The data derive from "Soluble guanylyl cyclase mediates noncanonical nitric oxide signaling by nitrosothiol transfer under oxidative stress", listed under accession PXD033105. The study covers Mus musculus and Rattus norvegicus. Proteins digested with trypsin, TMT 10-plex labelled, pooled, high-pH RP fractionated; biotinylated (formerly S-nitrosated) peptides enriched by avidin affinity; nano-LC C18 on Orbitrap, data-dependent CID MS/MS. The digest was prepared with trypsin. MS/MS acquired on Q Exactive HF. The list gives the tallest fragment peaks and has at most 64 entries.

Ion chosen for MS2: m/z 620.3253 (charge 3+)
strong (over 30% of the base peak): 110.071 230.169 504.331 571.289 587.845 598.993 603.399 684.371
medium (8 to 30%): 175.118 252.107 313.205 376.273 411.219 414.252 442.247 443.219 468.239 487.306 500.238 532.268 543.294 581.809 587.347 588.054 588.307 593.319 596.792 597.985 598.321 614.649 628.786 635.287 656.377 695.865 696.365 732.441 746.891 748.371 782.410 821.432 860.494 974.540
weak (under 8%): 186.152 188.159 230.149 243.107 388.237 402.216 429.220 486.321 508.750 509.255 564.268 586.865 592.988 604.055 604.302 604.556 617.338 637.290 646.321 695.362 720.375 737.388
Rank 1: [+229.1629]-M[+15.9949]EELHNQEVQK[+229.1629] [near certain]
Molecular formula: C73[13C]8H133N19[15N]2O26S; Explained intensity: 58%; Bonds covered: 8 of 10; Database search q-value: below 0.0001; Stretches of unproven order: M1-E3
Annotated peaks: 110.071 (imm H); 230.169 (whole tag); 376.273 (y1); 442.247 (b2-CH4SO); 443.219 (b5(2+)); 486.321 (y2-H2O); 487.306 (y2-NH3); 500.238 (b6(2+)); 504.331 (y2); 564.268 (b7(2+)); 571.289 (b3-CH4SO); 598.993 (parent-CH4SO(3+)); 603.399 (y3); 614.649 (parent-NH3(3+)); 628.786 (b8(2+)); 635.287 (b3); 684.371 (b4-CH4SO); 720.375 (a4); 732.441 (y4); 748.371 (b4); 821.432 (b5-CH4SO); 860.494 (y5); 974.540 (y6)